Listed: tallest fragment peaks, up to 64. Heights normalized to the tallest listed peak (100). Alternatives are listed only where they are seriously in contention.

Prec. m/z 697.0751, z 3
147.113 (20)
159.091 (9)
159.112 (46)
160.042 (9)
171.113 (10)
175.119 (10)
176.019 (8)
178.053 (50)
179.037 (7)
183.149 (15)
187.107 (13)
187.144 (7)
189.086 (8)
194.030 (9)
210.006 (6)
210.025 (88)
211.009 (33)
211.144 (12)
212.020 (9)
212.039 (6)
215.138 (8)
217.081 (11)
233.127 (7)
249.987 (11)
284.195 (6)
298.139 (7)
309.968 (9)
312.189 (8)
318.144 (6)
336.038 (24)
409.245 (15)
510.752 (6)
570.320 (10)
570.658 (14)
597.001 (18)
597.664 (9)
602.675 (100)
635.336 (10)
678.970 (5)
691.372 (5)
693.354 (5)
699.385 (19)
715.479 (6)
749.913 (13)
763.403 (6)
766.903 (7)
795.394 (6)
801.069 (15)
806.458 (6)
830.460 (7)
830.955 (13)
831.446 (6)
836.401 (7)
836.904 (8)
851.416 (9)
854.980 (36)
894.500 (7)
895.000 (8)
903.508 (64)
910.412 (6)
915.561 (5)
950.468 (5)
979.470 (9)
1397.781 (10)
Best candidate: LGLPPLTPEQQEALQKAKK - 0.99
Calculated monoisotopic mass: 2088.1943 Da
Cleavages seen: 9 of 18
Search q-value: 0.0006
Precursor neutral mass: 2088.203 Da
Stretches of unproven order: L1-G2, P8-Q11, E12-A13, L14-K18
Peak labels: 147.113 y1 | 171.113 b2 | 284.195 b3 | 312.189 internal PLT | 409.245 internal PPLT | 602.675 y16^3+ | 635.336 internal PPLTPE | 699.385 y12^2+ | 715.479 y6 | 749.913 y13^2+ | 806.458 y14^2+ | 854.980 y15^2+ | 894.500 y16-H2O^2+ | 895.000 y16-NH3^2+ | 903.508 y16^2+ | 915.561 y8 | 1397.781 y12

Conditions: Species in the dataset: Homo sapiens and Mus musculus. The peptides come from proteins digested with trypsin. Spectra were acquired on Q Exactive.